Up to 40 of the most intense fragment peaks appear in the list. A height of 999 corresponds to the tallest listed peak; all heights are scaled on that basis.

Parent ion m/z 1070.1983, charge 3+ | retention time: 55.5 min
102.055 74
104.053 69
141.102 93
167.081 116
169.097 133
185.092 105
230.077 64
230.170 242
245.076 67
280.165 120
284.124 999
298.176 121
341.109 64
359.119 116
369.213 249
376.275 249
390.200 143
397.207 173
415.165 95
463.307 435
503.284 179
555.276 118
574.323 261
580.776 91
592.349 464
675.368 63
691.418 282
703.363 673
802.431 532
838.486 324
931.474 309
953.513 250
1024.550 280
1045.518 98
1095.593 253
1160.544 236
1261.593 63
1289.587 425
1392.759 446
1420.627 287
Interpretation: (tmt)-C(cam)IAEVENDEMPADLPSLAADFVESK(tmt) (0.99)
Formula: C133[13C]8H224N30[15N]2O48S2; Monoisotopic mass: 3207.5721 Da; Backbone bonds with an ion: 19 of 24; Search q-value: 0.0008; Protein: Albumin (ALB, P02768); Species: Homo sapiens; Observed mass: 3207.573 Da; Peptide ends: one end was not made by the enzyme; Residues whose order the peaks leave open: P11-L14, P15-L17
Assignments: y1 +K(tmt) 376.275, y2 +S 463.307, y3 +E 592.349, y4 +V 691.418, y5 +F 838.486, y6 +D 953.513, y7 +A 1024.550, y8 +A 1095.593, y11 +PSL 1392.759, b1 +(tmt)-C(cam) 390.200, b2 +I 503.284, b3 +A 574.323, b4 +E 703.363, b5 +V 802.431, b6 +E 931.474, b7 +N 1045.518, b8 +D 1160.544, b9 +E 1289.587, b10 +M 1420.627, a4 675.368, a9 1261.593, internal PA-CO 141.102, internal PS-H2O 167.081, internal PA 169.097, internal PS 185.092, internal ND 230.077, internal DE 245.076, internal LPS-H2O 280.165, internal PAD 284.124, internal LPS 298.176, internal END-H2O 341.109, internal END 359.119, internal PSLA 369.213, internal PADL 397.207, internal MPAD 415.165, internal PSLAAD 555.276, immonium E 102.055, immonium M 104.053, tag ion 230.170

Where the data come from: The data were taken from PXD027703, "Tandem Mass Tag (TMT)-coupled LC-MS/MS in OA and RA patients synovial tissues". Source organism: Homo sapiens. Sample details: run type: fraction series; material: synovial tissue; mixed groups: rheumatoid arthritis pools and osteoarthritis pools; extract: high pH reversed-phase peptide fraction. The protease used was trypsin. The mass spectrometer used was Q Exactive, with HCD as the fragmentation method.